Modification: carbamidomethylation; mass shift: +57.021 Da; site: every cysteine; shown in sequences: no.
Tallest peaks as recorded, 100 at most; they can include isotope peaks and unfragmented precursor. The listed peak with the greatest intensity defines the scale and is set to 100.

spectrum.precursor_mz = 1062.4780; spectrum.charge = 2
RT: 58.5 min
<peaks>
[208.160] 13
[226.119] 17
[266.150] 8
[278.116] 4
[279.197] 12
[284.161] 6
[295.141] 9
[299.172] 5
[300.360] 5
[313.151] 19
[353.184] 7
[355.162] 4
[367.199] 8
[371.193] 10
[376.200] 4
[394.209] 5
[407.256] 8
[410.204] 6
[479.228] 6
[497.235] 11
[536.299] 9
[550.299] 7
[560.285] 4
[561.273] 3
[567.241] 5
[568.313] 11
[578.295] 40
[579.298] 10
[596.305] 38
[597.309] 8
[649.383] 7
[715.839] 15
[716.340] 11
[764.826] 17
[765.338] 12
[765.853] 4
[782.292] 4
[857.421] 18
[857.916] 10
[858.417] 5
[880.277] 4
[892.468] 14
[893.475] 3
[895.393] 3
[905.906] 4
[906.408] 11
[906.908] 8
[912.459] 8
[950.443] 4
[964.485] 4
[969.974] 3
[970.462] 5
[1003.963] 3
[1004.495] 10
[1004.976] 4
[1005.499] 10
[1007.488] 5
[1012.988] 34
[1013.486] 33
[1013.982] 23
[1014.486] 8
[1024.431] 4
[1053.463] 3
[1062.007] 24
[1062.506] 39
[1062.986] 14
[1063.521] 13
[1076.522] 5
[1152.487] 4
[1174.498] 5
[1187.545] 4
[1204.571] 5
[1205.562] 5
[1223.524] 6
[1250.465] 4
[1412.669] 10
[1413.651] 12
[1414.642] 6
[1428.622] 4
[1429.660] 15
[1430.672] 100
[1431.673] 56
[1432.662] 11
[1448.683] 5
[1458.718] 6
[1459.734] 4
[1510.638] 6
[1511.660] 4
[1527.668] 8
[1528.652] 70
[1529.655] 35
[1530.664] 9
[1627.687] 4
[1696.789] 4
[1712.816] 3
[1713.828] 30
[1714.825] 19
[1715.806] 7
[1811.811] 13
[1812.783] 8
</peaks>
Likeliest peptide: SPQPSVPEQS[+79.9663]DNELEQAGK[+4.0251]
ID confidence: near certain
Also possible: nothing close
Modified residues: phosphorylation on S10 and a SILAC label on K19 | Elemental formula: C84H131[2H]4N24O38P | Backbone bonds with an ion: 12 of 18 | Protein's organism: Homo sapiens | Neutral mass: 2122.941 Da | Order not fixed by the main ion series: S1-Q3, P7-Q9, N12-E13, G18-K19
Marked peaks:
1430.672  y13-H3PO4
1528.652  y13
1431.673  y13-H3PO4 isotope
578.295  b6-H2O
596.305  b6
1529.655  y13 isotope
1713.828  y16-H3PO4
313.151  b3
1714.825  y16-H3PO4 isotope
857.421  y16-H3PO4^2
764.826  y13^2
226.119  int(PQ)
715.839  y13-H3PO4^2
892.468  y8
1811.811  y16
208.160  y2
279.197  y3
906.408  y16^2
497.235  b5
568.313  a6
716.340  y13-H3PO4^2 isotope
579.298  b6-H2O isotope
857.916  y16-H3PO4^2 isotope
371.193  int(LEQ)
536.299  y5
1530.664  y13 2nd isotope
295.141  b3-H2O
266.150  int(PSV-H2O)
597.309  b6 isotope
407.256  y4
906.908  y16^2 isotope
649.383  y6
353.184  int(LEQ-H2O)
410.204  b4
479.228  b5-H2O
284.161  int(PSV)
1510.638  y13-H2O
1007.488  y9
1076.522  y10-H3PO4
1204.571  y11-H3PO4
1174.498  y10
858.417  y16-H3PO4^2 2nd isotope
355.162  int(PEQ)
969.974  y18-H3PO4^2
893.475  y8 isotope

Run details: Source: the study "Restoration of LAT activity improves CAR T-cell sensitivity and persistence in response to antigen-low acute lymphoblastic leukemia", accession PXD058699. Organism of origin: Homo sapiens. Conditions of this sample: strain: Jurkat (CD22BBz CAR clone) co-incubated with NALM6; material: cells; time: 15 min co-incubation; extract: phosphopeptides (TiO2 and Fe-NTA enrichment); fraction: high pH fraction 11. Cleaved with trypsin. Instrument used: Q Exactive HF-X. Fragmentation used: HCD.